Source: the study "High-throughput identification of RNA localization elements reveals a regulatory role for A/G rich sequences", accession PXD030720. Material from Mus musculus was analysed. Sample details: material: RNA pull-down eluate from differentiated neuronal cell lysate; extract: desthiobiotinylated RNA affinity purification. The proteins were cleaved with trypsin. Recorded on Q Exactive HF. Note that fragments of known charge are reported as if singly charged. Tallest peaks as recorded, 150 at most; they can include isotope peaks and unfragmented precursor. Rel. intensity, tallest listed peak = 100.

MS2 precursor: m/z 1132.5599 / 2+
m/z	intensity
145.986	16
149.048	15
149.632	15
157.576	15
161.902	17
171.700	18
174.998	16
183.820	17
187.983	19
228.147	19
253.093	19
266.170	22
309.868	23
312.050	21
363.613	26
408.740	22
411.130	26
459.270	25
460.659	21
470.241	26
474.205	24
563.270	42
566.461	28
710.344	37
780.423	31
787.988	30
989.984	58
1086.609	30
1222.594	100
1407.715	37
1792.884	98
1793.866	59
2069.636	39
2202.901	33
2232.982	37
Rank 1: SSLPSPMSAALSSQPLFTAEDK
Probability correct: 60%
Neutral mass: 2263.105 Da
Assigned peaks: 563.27 y5 | 710.34 y6 | 1222.59 y11 | 1792.88 y17